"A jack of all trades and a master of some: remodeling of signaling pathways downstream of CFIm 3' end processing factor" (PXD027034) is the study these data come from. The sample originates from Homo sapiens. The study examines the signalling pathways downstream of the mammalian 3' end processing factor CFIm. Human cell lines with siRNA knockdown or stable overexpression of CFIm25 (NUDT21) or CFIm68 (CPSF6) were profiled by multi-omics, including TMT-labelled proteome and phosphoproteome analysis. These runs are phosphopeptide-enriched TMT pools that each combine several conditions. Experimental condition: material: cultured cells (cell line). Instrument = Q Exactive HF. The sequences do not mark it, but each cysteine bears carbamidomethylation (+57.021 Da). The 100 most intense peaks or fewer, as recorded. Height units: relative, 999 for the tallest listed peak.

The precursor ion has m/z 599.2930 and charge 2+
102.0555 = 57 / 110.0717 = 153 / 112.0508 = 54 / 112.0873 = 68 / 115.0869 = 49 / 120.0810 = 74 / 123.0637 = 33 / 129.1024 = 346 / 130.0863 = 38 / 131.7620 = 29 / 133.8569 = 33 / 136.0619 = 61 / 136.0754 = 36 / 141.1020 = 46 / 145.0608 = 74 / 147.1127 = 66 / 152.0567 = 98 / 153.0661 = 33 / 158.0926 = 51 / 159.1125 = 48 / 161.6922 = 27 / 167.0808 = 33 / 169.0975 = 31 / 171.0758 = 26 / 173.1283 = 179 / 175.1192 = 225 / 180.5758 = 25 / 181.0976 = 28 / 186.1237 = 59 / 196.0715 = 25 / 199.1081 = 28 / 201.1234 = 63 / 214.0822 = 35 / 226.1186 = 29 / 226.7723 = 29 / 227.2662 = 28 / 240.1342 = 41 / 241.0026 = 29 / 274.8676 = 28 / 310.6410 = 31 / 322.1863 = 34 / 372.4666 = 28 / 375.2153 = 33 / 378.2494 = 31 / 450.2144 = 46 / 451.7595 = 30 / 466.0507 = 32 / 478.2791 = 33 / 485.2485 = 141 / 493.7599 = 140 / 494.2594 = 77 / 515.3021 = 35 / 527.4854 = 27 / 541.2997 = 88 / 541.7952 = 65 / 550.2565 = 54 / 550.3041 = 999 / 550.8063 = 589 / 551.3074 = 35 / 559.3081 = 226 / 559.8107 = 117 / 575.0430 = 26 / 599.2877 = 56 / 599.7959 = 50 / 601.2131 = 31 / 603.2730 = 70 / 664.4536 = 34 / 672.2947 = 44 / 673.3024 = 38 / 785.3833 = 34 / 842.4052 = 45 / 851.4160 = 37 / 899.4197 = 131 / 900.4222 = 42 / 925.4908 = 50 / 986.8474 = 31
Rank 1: no confident match
Measured neutral mass: 1196.571 Da